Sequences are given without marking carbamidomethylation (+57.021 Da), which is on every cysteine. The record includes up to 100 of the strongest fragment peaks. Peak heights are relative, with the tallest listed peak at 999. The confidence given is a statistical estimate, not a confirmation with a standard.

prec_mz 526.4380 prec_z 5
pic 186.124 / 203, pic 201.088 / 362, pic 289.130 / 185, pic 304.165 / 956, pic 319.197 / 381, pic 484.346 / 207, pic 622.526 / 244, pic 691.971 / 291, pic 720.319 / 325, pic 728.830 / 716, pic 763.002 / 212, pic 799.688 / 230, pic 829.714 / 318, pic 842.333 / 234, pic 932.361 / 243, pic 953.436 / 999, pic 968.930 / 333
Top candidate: AAAENVHCYGVNTCKGSSDCKTAK
Estimated probability: 0.60
Assignments:
a3+	186.124
internal-AE	201.088
internal-CK	289.130
y5++	304.165
y3+	319.197
y13-NH3++	720.319
y13++	728.830
y9+	953.436

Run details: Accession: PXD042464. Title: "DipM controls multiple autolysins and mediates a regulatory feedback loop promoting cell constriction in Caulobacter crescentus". Derived from Caulobacter vibrioides. Conditions of this sample: strain: NA1000 derivative; material: cells; extract: anti-FLAG co-immunoprecipitation after formaldehyde crosslinking. Proteolysis was carried out with trypsin. Acquisition details: instrument Q Exactive Plus, fragmentation HCD.